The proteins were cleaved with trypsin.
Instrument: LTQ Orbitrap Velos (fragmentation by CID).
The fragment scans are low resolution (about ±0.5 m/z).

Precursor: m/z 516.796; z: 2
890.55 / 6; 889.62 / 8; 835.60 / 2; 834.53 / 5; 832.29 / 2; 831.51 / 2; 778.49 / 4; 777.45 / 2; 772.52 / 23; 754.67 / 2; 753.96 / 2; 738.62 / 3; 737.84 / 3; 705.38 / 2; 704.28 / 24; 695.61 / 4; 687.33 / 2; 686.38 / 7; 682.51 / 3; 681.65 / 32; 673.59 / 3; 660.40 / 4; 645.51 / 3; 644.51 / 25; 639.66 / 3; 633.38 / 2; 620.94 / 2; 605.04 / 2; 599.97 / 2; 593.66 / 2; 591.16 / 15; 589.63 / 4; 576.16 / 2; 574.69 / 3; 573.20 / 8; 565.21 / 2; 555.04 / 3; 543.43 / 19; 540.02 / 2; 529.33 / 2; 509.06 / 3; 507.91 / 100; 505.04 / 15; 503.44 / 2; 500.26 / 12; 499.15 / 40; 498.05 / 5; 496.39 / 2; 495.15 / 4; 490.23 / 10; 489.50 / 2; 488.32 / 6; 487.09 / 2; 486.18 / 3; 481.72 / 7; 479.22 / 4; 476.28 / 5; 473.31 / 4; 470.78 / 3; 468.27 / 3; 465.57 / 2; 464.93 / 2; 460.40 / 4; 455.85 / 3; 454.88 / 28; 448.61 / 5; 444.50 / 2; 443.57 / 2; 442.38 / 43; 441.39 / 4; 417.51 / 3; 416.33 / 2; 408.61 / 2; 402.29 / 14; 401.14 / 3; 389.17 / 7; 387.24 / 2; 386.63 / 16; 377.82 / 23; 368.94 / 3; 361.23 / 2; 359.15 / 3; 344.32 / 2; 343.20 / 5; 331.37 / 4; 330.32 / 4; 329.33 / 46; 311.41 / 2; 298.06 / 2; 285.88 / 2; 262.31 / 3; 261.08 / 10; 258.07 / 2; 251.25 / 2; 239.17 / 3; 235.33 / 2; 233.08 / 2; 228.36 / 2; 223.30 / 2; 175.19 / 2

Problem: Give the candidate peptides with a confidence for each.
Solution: IFQTTLPGR
Certainty: 0.99

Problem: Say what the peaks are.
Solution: 507.91 precursor-H2O++ | 329.33 y3 | 442.38 y4 | 644.51 y6 | 704.28 b6 | 772.52 y7 | 377.82 y7-H2O++ | 543.43 y5 | 386.63 y7++ | 591.16 b5 | 490.23 b4 | 261.08 b2 | 573.20 b5-H2O | 686.38 b6-H2O | 389.17 b3 | 473.31 b4-NH3 | 645.51 y6 M+1 | 361.23 a3 | 705.38 b6 M+1 | 175.19 y1 | 443.57 y4 M+1

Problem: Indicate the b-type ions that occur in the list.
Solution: b2, b3, b4, b5 and b6.

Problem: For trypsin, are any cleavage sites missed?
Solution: The peptide contains none.

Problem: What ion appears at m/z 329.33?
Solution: That's y3 at m/z 329.33, in other words the last 3 residues (PGR), charge 1+.